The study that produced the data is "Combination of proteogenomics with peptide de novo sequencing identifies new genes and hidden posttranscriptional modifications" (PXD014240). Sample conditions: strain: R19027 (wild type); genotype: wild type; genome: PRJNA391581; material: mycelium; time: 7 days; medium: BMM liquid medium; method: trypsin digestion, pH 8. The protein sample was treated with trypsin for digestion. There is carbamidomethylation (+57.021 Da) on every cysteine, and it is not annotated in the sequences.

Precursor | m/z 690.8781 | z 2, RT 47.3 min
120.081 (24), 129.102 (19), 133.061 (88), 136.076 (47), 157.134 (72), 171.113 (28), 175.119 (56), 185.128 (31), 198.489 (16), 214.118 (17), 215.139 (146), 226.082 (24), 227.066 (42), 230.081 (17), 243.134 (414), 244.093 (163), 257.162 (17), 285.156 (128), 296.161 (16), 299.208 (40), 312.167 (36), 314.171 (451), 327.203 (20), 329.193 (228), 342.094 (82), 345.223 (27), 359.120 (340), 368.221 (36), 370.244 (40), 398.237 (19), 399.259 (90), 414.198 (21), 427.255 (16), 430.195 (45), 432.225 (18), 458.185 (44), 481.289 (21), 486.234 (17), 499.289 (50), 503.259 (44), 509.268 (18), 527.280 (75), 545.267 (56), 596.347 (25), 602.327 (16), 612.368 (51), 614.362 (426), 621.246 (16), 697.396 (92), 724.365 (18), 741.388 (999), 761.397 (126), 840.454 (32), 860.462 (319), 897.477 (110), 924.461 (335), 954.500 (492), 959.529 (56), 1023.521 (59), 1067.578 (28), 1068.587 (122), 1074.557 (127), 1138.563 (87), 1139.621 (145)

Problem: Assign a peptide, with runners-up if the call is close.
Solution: LEAIGGVPVSEPGR
Confidence: almost certain, 99%

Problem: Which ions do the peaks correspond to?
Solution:
y1: 175.119
y3: 329.193
y5: 545.267
y7: 741.388
y8: 840.454
y9: 897.477
y10: 954.500
y11: 1067.578
b2: 243.134
b3: 314.171
b4: 427.255
y3-NH3: 312.167
y7-NH3: 724.365
b3-H2O: 296.161
a2: 215.139
a4: 399.259
internal AI-CO: 157.134
internal IG: 171.113
internal AI: 185.128
internal GGV: 214.118
internal IGGV: 327.203
Probable co-eluting peptide: DQDVYM[Oxidation]PTAGLR [z=2] - b2 244.093, y3 345.223, b3 359.120, b4 458.185, y6 614.362, b5 621.246, y7 761.397, y8 924.461, y9 1023.521